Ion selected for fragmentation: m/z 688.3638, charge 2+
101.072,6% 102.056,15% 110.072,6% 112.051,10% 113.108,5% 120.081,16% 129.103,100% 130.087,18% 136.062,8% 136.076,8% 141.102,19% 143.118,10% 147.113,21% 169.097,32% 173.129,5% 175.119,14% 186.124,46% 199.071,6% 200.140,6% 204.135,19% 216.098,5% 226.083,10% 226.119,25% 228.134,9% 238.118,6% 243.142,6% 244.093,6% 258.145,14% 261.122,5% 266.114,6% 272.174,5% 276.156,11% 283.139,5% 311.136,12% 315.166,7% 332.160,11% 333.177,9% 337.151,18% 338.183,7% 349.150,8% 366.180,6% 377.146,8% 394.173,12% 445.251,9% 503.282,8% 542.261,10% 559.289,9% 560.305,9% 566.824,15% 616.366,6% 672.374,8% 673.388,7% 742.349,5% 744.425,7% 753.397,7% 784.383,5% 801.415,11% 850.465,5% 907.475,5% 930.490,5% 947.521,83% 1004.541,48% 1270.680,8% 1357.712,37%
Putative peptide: ENK[Carbamidomethyl]PYALNLEK
Confidence: 65%
Also possible: ENKPYALNLE[Carbamidomethyl]K (5%)
These differ only in where the modification sits.
Assigned peaks for the first candidate:
102.056 a1
129.103 y1-H2O
130.087 y1-NH3
136.076 imm Y
147.113 y1
216.098 a2
226.083 b2-H2O
244.093 b2
258.145 y2-H2O
276.156 y2
332.160 int. PYA
503.282 y4
559.289 int. PYALN
566.824 y9(2+)
616.366 y5
672.374 int. PYALNL
742.349 b6-H2O
850.465 y7
930.490 y8-NH3
947.521 y8

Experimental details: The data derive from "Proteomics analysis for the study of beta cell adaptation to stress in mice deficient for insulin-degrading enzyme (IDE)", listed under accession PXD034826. Taxon: Mus musculus. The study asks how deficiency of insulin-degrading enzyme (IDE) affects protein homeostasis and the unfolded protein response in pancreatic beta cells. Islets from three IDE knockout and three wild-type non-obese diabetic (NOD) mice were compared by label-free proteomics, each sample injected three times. Sample details: strain: NOD; material: pancreatic islets. Cleaved with trypsin. Spectra from timsTOF. The software merged each recognised isotope cluster into one peak at charge 1.